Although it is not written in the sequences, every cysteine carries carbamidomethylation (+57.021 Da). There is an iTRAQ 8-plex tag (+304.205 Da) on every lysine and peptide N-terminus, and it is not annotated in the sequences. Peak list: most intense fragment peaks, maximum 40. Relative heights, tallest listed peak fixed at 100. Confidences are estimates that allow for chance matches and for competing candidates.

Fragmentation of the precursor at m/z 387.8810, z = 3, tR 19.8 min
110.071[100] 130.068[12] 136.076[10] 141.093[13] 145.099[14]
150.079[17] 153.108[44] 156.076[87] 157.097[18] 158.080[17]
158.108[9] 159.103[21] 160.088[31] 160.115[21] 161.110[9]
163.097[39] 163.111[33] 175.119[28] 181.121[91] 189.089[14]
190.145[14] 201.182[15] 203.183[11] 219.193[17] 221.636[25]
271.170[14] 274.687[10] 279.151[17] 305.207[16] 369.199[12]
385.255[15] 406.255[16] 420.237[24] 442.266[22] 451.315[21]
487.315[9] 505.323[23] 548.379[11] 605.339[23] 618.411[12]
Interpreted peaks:
ion	m/z
y1	175.119
y3	385.255
y5	605.339
b1	420.237
b2^2	279.151
H immonium	110.071
Y immonium	136.076
Proposed peptide: DHGYPIR
Assignment confidence: highly likely
Not ruled out: none
PTMs: only the fixed ones | Molecular formula: C45[13C]7H80N15[15N]O14 | Calculated monoisotopic mass: 1160.6245 Da | Precursor mass error: -2.9 ppm | Bonds covered: 4 of 6 | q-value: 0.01

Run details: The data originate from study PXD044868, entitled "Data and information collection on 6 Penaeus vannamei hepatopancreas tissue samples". Source organism: Penaeus vannamei. Recorded for this sample: material: hepatopancreas; treatment: white spot syndrome virus infection; time: 12 h post infection. enzyme=trypsin. MS/MS acquired on Q Exactive HF.